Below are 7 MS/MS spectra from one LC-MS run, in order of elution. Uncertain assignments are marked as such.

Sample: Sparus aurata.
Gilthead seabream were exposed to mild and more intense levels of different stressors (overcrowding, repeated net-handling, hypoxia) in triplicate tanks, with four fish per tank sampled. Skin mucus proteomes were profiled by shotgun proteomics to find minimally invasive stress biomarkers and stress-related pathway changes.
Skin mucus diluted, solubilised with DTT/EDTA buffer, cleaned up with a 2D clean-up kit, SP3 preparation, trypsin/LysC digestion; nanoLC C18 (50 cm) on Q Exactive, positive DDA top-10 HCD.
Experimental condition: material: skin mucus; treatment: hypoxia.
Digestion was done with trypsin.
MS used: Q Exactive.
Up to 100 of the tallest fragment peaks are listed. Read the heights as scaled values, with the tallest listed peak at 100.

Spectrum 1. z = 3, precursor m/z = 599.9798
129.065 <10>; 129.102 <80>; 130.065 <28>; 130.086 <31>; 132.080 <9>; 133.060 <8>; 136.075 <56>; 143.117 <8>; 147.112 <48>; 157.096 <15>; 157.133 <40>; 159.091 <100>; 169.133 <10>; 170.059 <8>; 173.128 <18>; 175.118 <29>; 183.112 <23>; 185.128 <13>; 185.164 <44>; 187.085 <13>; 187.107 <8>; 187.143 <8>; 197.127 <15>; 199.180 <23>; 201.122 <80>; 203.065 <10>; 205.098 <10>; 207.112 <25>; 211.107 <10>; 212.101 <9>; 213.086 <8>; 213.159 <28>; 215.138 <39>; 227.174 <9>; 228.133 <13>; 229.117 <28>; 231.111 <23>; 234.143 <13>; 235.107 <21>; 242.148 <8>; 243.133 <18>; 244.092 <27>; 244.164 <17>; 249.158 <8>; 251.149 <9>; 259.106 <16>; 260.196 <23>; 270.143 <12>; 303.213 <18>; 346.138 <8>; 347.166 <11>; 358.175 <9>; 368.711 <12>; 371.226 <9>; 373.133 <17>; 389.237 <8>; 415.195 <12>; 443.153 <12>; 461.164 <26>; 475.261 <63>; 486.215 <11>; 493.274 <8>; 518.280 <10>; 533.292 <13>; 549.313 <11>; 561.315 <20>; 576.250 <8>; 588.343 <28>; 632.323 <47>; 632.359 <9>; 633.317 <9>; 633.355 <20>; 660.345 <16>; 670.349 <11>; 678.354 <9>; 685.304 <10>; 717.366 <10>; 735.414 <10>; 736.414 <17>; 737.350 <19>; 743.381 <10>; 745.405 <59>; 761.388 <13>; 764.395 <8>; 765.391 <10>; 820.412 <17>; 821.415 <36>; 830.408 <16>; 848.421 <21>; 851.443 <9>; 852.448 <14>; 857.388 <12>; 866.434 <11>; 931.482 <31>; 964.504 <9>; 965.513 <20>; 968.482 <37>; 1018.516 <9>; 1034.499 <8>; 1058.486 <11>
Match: ELLHGQTSWLNEELK selected as M+1
Estimated probability: 0.99
Formula: C80H125N21O26 | Source protein: Nucleoprotein TPR (TPR, A0A671WMD6) | Taxon: Sparus aurata | Order not fixed by the main ion series: E1-L2, L3-H4, G5-Q6
Peak assignments: 147.112 -> y1, 260.196 -> y2, 389.237 -> y3, 518.280 -> y4, 632.323 -> y5, 745.405 -> y6, 931.482 -> y7, 1018.516 -> y8, 243.133 -> b2, 493.274 -> b4, 678.354 -> b6, 866.434 -> b8, 129.102 -> y1-H2O, 130.086 -> y1-NH3, 371.226 -> y3-H2O, 475.261 -> b4-H2O, 660.345 -> b6-H2O, 761.388 -> b7-H2O, 848.421 -> b8-H2O, 1034.499 -> b9-H2O, 215.138 -> a2, 373.133 -> internal NEE, 486.215 -> internal LNEE, 159.091 -> imm(W)

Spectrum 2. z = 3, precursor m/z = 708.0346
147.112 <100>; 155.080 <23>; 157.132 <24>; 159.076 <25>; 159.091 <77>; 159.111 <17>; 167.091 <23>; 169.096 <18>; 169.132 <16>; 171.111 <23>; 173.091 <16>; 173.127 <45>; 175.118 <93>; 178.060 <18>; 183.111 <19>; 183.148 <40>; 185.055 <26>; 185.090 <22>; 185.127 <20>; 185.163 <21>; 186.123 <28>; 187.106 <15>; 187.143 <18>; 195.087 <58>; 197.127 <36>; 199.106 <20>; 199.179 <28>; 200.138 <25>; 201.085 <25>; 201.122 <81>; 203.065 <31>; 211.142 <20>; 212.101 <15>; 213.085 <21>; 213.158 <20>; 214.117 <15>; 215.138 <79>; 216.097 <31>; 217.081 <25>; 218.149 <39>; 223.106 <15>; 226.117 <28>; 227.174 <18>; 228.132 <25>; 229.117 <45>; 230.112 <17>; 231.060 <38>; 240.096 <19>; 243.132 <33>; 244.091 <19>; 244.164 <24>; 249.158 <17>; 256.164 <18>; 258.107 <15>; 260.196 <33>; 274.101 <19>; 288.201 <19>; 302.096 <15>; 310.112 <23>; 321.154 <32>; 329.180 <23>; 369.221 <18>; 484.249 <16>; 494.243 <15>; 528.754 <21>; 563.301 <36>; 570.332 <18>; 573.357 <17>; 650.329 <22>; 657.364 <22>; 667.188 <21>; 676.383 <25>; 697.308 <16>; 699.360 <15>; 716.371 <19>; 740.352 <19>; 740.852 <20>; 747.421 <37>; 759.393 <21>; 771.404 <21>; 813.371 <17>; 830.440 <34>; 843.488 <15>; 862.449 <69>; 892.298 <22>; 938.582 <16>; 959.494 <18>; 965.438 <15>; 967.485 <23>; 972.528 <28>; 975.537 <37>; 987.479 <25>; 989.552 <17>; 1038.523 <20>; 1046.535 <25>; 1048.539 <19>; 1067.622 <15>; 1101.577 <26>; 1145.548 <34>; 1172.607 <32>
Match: TARQLSGGTDSALDALSDTLK selected as M+2
Estimated probability: 0.99
Formula: C87H150N26O35 | Source protein: Calpastatin (cast, A0A671UB59) | Taxon: Sparus aurata | Order not fixed by the main ion series: T1-A2, R3-L5, T9-D10, S11-A12, S17-T19
Peak assignments: 147.112 -> y1, 260.196 -> y2, 563.301 -> y5, 676.383 -> y6, 747.421 -> y7, 862.449 -> y8, 975.537 -> y9, 173.091 -> b2, 570.332 -> b5, 657.364 -> b6, 771.404 -> b8, 987.479 -> b10, 494.243 -> b10++, 1145.548 -> b12, 155.080 -> b2-H2O, 528.754 -> b11-H2O++

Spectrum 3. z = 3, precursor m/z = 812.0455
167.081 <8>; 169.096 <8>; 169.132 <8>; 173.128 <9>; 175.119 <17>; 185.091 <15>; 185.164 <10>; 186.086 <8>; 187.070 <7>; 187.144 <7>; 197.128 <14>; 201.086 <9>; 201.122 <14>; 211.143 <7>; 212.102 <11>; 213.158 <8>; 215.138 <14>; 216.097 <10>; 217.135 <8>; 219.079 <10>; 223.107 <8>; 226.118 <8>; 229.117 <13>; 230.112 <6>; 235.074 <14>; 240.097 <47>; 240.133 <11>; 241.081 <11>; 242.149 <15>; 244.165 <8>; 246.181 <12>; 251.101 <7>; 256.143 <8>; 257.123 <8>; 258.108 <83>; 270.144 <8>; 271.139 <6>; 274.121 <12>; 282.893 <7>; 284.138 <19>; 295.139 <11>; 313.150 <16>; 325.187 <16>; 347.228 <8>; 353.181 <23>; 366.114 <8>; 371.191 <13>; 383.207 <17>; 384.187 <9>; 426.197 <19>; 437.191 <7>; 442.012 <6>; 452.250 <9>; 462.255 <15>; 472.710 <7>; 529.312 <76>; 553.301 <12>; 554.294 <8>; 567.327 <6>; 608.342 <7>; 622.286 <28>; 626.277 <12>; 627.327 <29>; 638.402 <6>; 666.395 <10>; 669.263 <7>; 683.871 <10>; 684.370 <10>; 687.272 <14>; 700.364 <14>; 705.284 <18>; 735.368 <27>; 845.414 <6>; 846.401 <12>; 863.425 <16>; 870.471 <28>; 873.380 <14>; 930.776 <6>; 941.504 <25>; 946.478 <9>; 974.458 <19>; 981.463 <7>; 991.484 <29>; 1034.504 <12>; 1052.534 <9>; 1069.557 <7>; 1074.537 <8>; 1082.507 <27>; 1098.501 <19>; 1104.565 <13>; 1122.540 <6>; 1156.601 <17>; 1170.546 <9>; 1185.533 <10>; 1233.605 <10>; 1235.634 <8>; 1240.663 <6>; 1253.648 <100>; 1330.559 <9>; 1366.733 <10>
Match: LC(cam)GGTSEPAAADAEIQQLC(cam)DTVK
Estimated probability: 0.99
Formula: C99H164N28O39S2 | Precursor mass error: -0.2 ppm | Source protein: Cystatin-B (LOC115570104, A0A671WCN9) | Taxon: Sparus aurata | Peptide ends: one end was not made by the enzyme | Order not fixed by the main ion series: L1-C2, G3-E7, P8-A9, A10-A13, V22-K23
Peak assignments: 246.181 -> y2, 347.228 -> y3, 462.255 -> y4, 622.286 -> y5, 735.368 -> y6, 863.425 -> y7, 991.484 -> y8, 1104.565 -> y9, 1233.605 -> y10, 274.121 -> b2, 705.284 -> b7, 873.380 -> b9, 1330.559 -> b14, 845.414 -> y7-H2O, 846.401 -> y7-NH3, 974.458 -> y8-NH3, 687.272 -> b7-H2O

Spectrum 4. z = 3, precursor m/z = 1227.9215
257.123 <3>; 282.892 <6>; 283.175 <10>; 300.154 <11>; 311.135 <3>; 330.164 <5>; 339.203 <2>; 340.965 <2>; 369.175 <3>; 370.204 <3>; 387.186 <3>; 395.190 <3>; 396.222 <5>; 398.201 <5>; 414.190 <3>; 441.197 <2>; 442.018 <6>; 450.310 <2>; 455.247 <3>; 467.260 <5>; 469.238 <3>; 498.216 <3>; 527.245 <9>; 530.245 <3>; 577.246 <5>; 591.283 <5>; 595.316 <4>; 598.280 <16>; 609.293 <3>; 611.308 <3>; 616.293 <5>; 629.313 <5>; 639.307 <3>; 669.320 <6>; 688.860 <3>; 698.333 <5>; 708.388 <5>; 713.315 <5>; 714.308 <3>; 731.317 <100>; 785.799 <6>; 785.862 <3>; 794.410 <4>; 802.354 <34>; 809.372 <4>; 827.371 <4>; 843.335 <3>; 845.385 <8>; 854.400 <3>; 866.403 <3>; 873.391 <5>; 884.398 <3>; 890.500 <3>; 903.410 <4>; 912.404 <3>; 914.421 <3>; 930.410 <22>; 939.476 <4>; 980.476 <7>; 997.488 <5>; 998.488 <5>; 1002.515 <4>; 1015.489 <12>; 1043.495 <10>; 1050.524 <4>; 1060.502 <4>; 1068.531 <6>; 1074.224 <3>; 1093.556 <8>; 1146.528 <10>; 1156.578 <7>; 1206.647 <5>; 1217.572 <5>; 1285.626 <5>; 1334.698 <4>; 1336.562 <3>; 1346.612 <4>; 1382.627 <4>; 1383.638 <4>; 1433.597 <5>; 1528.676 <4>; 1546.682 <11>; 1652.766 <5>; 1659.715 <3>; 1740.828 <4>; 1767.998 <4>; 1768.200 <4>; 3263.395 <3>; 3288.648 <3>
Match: VASELESEGLMAEEAPAVQAQQQELLGAAPGKDEAD
Estimated probability: 0.90
Formula: C154H249N41O61S | Precursor mass error: +1.7 ppm | Source protein: Spectrin alpha chain, non-erythrocytic 1 (SPTAN1, A0A671Y1K4) | Taxon: Sparus aurata | Peptide ends: one end was not made by the enzyme | Order not fixed by the main ion series: V1-E4, L5-E6, S7-E8, G9-L10, E14-A15, P16-Q19, A20-Q23, P30-G31, K32-D36
Peak assignments: 577.246 -> y5, 731.317 -> y7, 802.354 -> y8, 873.391 -> y9, 930.410 -> y10, 1043.495 -> y11, 1156.578 -> y12, 1285.626 -> y13, 1740.828 -> y17, 1068.531 -> y21++, 387.186 -> b4, 629.313 -> b6, 845.385 -> b8, 1015.489 -> b10, 1146.528 -> b11, 1217.572 -> b12, 1346.612 -> b13, 1546.682 -> b15, 713.315 -> y7-H2O, 912.404 -> y10-H2O, 1652.766 -> y16-NH3, 369.175 -> b4-H2O, 698.333 -> b7-H2O, 827.371 -> b8-H2O, 884.398 -> b9-H2O, 997.488 -> b10-H2O, 1528.676 -> b15-H2O, 257.123 -> internal QQ, 283.175 -> internal PGK, 300.154 -> internal EGL, 330.164 -> internal SEL, 339.203 -> internal APAV, 370.204 -> internal AVQA, 396.222 -> internal PAVQ, 398.201 -> internal PGKD, 467.260 -> internal PAVQA, 527.245 -> internal PGKDE, 595.316 -> internal PAVQAQ, 598.280 -> internal PGKDEA, 998.488 -> b10-H2O isotope

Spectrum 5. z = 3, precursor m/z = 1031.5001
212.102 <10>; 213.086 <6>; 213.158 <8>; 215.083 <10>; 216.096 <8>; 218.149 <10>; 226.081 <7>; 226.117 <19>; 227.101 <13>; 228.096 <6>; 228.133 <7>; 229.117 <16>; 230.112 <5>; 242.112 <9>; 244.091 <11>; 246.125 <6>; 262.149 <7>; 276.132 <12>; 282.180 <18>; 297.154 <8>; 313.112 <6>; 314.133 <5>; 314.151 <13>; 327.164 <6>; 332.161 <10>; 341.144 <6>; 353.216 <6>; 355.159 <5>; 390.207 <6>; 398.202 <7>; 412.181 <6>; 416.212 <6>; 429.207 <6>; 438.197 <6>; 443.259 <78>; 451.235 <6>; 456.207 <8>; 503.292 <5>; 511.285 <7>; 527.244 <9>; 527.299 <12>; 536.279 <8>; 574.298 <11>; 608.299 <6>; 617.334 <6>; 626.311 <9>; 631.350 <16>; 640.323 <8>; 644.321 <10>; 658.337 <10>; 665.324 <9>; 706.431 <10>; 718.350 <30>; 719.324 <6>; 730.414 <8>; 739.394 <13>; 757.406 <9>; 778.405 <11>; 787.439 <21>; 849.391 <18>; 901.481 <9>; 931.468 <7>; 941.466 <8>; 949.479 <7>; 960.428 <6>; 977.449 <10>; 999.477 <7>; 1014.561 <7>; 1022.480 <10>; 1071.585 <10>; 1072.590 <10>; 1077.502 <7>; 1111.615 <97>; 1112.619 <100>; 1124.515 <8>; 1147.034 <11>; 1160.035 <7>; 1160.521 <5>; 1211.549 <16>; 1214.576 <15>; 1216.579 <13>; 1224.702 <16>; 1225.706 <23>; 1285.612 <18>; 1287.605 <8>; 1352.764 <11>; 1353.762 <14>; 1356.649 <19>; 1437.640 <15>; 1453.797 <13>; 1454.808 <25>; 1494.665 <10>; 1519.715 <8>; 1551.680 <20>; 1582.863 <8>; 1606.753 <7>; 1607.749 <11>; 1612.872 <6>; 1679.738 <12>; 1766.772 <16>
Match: VETGSVALPAIMRSGAGGPESFQMGSMPQAK selected as M+1
Estimated probability: 0.99
Formula: C131H215N37O43S3 | Source protein: Talin 1 (TLN1, A0A671YKR0) | Taxon: Sparus aurata | Order not fixed by the main ion series: V1-E2, T3-A7, P9-R13, G15-A16, P19-E20, G25-S26, P28-Q29, A30-K31
Peak assignments: 218.149 -> y2, 443.259 -> y4, 574.298 -> y5, 718.350 -> y7, 849.391 -> y8, 977.449 -> y9, 1124.515 -> y10, 1211.549 -> y11, 1437.640 -> y13, 719.324 -> y13++, 1494.665 -> y14, 1551.680 -> y15, 1679.738 -> y17, 1766.772 -> y18, 229.117 -> b2, 644.321 -> b7, 757.406 -> b8, 960.428 -> y9-NH3, 456.207 -> b5-H2O, 626.311 -> b7-H2O, 739.394 -> b8-H2O, 212.102 -> internal GGP, 216.096 -> internal SGA, 282.180 -> internal ALP, 297.154 -> internal PQA, 314.133 -> internal PES, 341.144 -> internal GGPE, 353.216 -> internal ALPA

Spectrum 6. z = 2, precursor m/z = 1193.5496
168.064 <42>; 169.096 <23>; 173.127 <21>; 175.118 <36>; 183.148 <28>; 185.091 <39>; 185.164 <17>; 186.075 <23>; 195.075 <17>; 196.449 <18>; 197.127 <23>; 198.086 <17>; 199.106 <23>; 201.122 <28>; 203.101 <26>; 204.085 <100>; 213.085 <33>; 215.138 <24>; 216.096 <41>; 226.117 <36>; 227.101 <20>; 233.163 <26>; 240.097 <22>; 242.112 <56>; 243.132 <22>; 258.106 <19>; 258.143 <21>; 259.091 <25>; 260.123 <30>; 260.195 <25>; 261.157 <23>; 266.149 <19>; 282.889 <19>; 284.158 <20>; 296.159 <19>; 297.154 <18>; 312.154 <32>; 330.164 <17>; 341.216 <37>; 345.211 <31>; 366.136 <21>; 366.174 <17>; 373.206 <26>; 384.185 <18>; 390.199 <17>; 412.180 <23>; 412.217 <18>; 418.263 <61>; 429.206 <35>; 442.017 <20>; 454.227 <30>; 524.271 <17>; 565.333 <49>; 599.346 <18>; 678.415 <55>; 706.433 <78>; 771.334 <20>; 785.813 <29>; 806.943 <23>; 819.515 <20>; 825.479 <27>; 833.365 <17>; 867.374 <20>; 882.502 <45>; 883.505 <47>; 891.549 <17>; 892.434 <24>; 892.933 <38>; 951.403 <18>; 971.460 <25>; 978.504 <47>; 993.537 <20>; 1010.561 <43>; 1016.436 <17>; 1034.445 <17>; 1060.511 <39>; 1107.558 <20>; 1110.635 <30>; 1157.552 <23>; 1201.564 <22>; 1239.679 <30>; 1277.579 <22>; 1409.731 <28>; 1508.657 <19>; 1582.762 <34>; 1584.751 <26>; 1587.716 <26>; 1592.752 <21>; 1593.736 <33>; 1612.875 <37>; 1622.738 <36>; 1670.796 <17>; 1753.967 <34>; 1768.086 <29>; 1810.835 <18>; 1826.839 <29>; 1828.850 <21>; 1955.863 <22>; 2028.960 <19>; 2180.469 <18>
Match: AATNAEDENDDEVQGFLFGTLK selected as M+2
Estimated probability: 0.90
Formula: C102H154N26O40 | Source protein: UDP-glucose ceramide glucosyltransferase-like 1 (UGGT2, A0A671W0D9) | Taxon: Sparus aurata | Order not fixed by the main ion series: A1-A5, D7-E8, N9-V13, G19-T20, L21-K22
Peak assignments: 260.195 -> y2, 418.263 -> y4, 565.333 -> y5, 678.415 -> y6, 825.479 -> y7, 882.502 -> y8, 1010.561 -> y9, 1582.762 -> y14, 1826.839 -> y16, 1955.863 -> y17, 429.206 -> b5, 993.537 -> y9-NH3, 226.117 -> b3-H2O, 412.180 -> b5-NH3, 883.505 -> y8 isotope

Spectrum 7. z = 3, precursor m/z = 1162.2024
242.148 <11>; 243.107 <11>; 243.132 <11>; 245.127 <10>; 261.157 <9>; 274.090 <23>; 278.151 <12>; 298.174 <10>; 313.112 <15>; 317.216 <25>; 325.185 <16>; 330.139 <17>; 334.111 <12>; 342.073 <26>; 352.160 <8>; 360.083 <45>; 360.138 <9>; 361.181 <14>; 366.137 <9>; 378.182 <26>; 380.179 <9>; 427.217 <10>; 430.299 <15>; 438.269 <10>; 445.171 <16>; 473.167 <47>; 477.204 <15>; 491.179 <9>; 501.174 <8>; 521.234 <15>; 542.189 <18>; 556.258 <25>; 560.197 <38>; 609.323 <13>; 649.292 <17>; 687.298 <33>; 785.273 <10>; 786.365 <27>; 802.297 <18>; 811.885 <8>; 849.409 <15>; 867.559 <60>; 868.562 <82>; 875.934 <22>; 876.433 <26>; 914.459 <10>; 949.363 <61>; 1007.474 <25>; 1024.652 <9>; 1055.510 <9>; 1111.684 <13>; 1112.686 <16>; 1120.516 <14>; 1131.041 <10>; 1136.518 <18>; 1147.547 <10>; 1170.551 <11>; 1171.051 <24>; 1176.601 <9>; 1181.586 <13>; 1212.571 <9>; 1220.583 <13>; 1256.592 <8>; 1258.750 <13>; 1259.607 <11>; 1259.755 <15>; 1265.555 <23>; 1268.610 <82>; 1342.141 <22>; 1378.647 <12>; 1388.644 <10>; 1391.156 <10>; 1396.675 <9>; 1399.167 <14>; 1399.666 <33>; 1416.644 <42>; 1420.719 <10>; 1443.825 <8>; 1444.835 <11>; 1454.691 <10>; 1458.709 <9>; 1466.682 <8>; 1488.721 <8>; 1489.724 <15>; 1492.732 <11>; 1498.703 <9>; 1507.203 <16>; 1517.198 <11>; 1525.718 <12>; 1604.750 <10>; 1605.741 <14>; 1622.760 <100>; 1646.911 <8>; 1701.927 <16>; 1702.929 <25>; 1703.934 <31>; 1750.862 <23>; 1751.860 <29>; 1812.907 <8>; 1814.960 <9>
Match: C(pyrocam)SELSQNFPVTEEMVKPFLEEGTSLQNEMK
Estimated probability: 0.70
Peak assignments: 278.151 -> y2, 521.234 -> y4, 649.292 -> y5, 849.409 -> y7, 1007.474 -> y9, 1136.518 -> y10, 1265.555 -> y11, 1378.647 -> y12, 1525.718 -> y13, 1622.760 -> y14, 811.885 -> y14++, 1750.862 -> y15, 875.934 -> y15++, 1055.510 -> y18++, 1170.551 -> y20++, 1268.610 -> y22++, 1342.141 -> y23++, 1399.167 -> y24++, 360.083 -> b3, 473.167 -> b4, 560.197 -> b5, 802.297 -> b7, 949.363 -> b8, 1604.750 -> y14-H2O, 1605.741 -> y14-NH3, 1259.607 -> y22-H2O++, 1454.691 -> y25-NH3++, 342.073 -> b3-H2O, 542.189 -> b5-H2O, 785.273 -> b7-NH3, 445.171 -> a4, 298.174 -> internal PVT, 330.139 -> internal SQN, 360.138 -> internal TEE, 427.217 -> internal PVTE, 477.204 -> internal SQNF, 491.179 -> internal TEEM, 556.258 -> internal PVTEE, 687.298 -> internal PVTEEM, 876.433 -> y15++ isotope, 1171.051 -> y20++ isotope, 1399.666 -> y24++ isotope, 1751.860 -> y15 isotope